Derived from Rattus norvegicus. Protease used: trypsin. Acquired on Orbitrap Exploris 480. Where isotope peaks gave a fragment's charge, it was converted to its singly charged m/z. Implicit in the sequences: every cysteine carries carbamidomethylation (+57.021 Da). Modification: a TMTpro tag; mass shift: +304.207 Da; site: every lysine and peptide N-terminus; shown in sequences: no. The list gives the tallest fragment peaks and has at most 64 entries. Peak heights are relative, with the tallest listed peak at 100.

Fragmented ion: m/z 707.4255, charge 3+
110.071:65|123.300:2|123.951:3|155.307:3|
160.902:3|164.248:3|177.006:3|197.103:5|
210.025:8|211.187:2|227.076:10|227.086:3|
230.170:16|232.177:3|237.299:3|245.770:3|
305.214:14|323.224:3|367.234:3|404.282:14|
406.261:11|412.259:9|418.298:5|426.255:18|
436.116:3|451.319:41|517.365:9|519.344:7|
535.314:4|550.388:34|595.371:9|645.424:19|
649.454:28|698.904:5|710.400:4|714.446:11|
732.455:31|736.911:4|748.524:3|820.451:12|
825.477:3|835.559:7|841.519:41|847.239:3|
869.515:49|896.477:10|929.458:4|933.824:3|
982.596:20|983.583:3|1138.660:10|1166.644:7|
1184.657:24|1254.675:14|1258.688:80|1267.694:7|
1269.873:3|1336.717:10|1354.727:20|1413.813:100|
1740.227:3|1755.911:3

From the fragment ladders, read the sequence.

Precursor neutral mass is 2119.255 Da (m/z 707.4255, charge state 3+).

We read the y series from the C-terminus, starting from water plus a proton (19.018):
y1 451.319: +432.301 = K(+304.21)
y2 550.388: +99.069 = V
y3 649.454: +99.066 = V
y4 748.524: +99.070 = V
y5 835.559: +87.035 = S
y ion 1138.660: +303.101 = residues not identified by this step
Step from the last y ion to MH+: 981.60 = residues not identified by this step

b-ion series, N-terminus onward, starting at 1.007 (a proton):
b1 404.282: +403.275 = V with the terminal +304.21
b2 517.365: +113.083 = L/I
b3 645.424: +128.059 = Q
b4 732.455: +87.031 = S
b5 869.515: +137.060 = H
b6 982.596: +113.081 = L/I
b8 1184.657: +202.061 = possibly A + M, or D + S (order not shown)

Joining the ladders at b 1184.657 and y 835.559: 101.05 = T

That gives VLQSHL[gap 202.061]TSVVVK; these steps do not settle the rest. Any L could be I.

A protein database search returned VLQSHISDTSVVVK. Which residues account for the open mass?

The gap of 202.061 is SD, calculated 202.059.
Peptide mass: 2119.250 Da (calculated).

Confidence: very high, 99%
What each peak is: H immonium = 110.071, b(5) = 869.515, y(1) = 451.319, a(5) = 841.519, y(2) = 550.388, b(4) = 732.455, y(3) = 649.454, b(8) = 1184.657, b(10)-H2O = 1354.727, b(6) = 982.596, b(3) = 645.424, b(5)-H2O^2+ = 426.255, b(1) = 404.282, whole tag = 305.214, b(4)-H2O = 714.446, y(8) = 1138.660, b(2) = 517.365, b(9)-H2O = 1267.694, y(5) = 835.559, b(8)-H2O = 1166.644, b(7)^2+ = 535.314, y(4) = 748.524